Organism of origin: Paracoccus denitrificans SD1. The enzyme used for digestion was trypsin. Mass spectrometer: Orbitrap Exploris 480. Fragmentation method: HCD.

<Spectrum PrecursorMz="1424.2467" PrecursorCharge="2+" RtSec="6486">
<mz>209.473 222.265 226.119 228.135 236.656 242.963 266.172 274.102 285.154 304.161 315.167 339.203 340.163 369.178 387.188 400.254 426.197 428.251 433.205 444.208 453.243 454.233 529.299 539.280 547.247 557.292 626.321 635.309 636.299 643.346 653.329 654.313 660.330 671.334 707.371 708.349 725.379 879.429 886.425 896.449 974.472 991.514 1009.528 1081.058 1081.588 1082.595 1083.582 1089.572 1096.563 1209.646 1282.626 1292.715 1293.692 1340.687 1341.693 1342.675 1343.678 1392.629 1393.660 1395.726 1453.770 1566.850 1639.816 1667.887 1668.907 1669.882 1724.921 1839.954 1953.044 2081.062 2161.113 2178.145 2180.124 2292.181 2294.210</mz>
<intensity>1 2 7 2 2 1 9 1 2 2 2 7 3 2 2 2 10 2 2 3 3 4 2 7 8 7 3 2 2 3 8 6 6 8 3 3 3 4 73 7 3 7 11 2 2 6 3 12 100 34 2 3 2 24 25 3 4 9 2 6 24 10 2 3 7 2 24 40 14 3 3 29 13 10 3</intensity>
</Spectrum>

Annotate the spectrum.
304.161 y2
433.205 y3
547.247 y4
660.330 y5
886.425 y7
1096.563 y9
1209.646 y10
1340.687 y11
1453.770 y12
1566.850 y13
1667.887 y14
1724.921 y15
274.102 b3
387.188 b4
444.208 b5
557.292 b6
671.334 b7
896.449 b9
1009.528 b10
369.178 b4-H2O
426.197 b5-H2O
539.280 b6-H2O
653.329 b7-H2O
654.313 b7-NH3
991.514 b10-H2O
529.299 a6
226.119 internal PQ
228.135 internal IN
285.154 internal GIN
315.167 internal SGLG
339.203 internal PQL
340.163 internal NPQ
453.243 internal INPQ
454.233 internal PELN
1341.693 y11 13C

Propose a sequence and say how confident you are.
ESGLGINPQLNGTIIMLPIPELNEER, probability 0.99